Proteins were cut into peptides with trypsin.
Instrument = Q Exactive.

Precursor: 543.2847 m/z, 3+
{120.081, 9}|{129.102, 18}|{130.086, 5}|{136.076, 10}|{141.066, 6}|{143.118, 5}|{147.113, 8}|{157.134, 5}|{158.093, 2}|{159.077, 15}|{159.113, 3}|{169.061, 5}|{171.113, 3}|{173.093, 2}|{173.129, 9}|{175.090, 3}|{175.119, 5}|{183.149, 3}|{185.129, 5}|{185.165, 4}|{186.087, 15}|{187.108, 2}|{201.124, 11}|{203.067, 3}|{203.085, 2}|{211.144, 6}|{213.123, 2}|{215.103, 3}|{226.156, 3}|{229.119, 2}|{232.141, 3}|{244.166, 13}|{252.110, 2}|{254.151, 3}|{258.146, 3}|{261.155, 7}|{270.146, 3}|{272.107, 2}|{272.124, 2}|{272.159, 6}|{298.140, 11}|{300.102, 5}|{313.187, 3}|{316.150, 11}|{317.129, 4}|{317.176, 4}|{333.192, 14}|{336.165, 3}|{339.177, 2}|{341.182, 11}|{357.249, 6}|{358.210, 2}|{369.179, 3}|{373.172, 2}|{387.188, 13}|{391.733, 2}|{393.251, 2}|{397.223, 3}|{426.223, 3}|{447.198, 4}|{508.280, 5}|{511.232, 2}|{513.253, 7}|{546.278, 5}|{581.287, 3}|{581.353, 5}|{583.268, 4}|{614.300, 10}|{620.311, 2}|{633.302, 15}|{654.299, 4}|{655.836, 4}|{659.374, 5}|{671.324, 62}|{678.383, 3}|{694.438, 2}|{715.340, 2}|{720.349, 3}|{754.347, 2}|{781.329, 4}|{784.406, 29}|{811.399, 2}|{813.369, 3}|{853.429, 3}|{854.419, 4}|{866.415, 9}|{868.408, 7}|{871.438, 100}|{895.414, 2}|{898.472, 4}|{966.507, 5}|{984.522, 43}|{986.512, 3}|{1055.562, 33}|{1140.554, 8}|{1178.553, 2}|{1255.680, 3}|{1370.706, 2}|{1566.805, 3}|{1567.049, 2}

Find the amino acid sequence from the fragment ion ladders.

Neutral precursor mass: 1626.832 Da, from m/z 543.2847 at charge 3+.

y ions read from the C-terminal end; the starting point is water plus a proton (19.018):
y1 175.119: +156.101 = R
y2 232.141: +57.022 = G
y3 426.223: +194.082 = H(+57.02)
y4 513.253: +87.030 = S
y5 614.300: +101.047 = T
y6 671.324: +57.024 = G
y7 784.406: +113.082 = L/I
y8 871.438: +87.032 = S
y9 984.522: +113.084 = L/I
y10 1055.562: +71.040 = A
y12 1255.680: +200.118 = a gap consistent with L/I + S, or T + V
y13 1370.706: +115.026 = D
Difference between MH+ and the last y ion: 257.13 = a gap consistent with A + W, or E + K, or R + T

In the b series, reading runs from the N-terminus and begins at a proton (1.007):
b2 159.077: +158.070 = a gap consistent with A + S, or G + T
b3 258.146: +99.069 = V
b4 373.172: +115.026 = D

Combined: <gap 158.070>VD<gap 200.118>ALSLGTSH(cam)GR. These steps give only the mass of each gap. Leu and Ile weigh the same, so both are written L.

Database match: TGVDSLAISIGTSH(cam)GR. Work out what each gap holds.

TG accounts for the 158.070 gap (calc. 158.069).
SL accounts for the 200.118 gap (calc. 200.116).
Total: 1626.833 Da calculated, 1626.832 Da from the precursor.

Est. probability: 90%
Peak annotations: 871.438 is y(8), 671.324 is y(6), 984.522 is y(9), 1055.562 is y(10), 784.406 is y(7), 159.077 is b(2), 387.188 is internal-DSLA, 298.140 is internal-DSL-H2O, 316.150 is internal-DSL, 201.124 is internal-SL, 614.300 is y(5), 173.129 is internal-SL-CO, 513.253 is y(4), 272.159 is internal-SLA, 141.066 is b(2)-H2O, 157.134 is internal-LA-CO, 966.507 is y(9)-H2O, 185.129 is internal-LA, 175.119 is y(1), 143.118 is internal-IG-CO, 854.419 is y(8)-NH3, 654.299 is y(6)-NH3, 203.067 is internal-DS, 853.429 is y(8)-H2O, 336.165 is y(6)++, 254.151 is internal-SLA-H2O, 258.146 is b(3), 215.103 is internal-VD, 232.141 is y(2), 1255.680 is y(12), 426.223 is y(3), 171.113 is internal-IG, 187.108 is internal-VD-CO, 373.172 is b(4), 1370.706 is y(13), 158.093 is y(1)-NH3, 252.110 is internal-H(cam)G, 272.124 is internal-GVD